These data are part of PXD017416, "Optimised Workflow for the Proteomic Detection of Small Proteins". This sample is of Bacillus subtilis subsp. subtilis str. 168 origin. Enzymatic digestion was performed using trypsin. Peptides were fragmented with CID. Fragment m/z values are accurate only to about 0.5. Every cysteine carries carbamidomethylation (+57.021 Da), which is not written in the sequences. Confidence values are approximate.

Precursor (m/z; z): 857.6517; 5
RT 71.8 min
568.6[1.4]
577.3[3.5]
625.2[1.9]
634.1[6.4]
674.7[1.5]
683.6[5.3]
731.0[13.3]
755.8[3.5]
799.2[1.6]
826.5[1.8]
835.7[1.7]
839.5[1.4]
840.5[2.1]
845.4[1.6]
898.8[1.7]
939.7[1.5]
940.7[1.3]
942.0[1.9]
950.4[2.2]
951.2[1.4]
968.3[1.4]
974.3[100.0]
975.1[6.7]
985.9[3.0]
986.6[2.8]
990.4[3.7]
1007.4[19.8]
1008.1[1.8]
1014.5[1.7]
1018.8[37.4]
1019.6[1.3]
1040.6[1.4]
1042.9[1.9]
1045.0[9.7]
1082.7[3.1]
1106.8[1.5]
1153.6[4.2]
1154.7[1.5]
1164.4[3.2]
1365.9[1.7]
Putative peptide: TIIEKENPDLIVPEVEAIATDELLKLEEEGFHVIPNAR, probability 60%
Neutral mass: 4283.222 Da
Assigned peaks:
* 577.3 = b10^2+
* 634.1 = b11^2+
* 683.6 = b12^2+
* 974.3 = y26^3+
* 1007.4 = y27^3+
* 1045.0 = y28^3+
* 1153.6 = b10
* 1154.7 = b10 isotope